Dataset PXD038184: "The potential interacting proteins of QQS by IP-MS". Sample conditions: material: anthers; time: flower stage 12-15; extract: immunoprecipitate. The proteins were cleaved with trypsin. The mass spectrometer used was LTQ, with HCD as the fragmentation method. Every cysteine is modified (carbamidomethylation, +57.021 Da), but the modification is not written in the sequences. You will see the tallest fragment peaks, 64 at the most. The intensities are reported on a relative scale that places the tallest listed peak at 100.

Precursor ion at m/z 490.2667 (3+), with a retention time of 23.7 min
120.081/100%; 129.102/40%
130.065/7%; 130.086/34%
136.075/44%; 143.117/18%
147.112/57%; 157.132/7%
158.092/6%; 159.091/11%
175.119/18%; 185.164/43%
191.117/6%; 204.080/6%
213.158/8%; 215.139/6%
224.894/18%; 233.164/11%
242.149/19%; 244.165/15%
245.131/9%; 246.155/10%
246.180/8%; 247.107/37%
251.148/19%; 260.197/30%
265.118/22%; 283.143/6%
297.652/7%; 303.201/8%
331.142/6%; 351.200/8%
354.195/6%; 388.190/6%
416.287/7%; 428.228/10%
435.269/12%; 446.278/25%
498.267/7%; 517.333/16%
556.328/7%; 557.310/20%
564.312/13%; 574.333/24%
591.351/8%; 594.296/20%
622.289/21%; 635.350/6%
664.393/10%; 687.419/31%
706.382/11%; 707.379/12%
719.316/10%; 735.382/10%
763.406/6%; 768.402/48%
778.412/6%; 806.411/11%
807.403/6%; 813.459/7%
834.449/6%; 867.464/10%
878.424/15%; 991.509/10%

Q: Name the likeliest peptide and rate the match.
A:
1. VQLHIGDAAEFLR (confident, 98%)

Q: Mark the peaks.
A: 120.081 imm(F), 158.092 y1-NH3, 175.119 y1, 435.269 y3, 564.312 y4, 574.333 b5-NH3, 591.351 b5, 635.350 y5, 706.382 y6, 763.406 b7, 834.449 b8, 878.424 y8, 991.509 y9

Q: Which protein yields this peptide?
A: Spermine synthase (SPMS, Q94BN2), residues 199 to 211 (other genes whose proteins hold it: 3).

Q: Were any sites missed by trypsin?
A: No site was missed.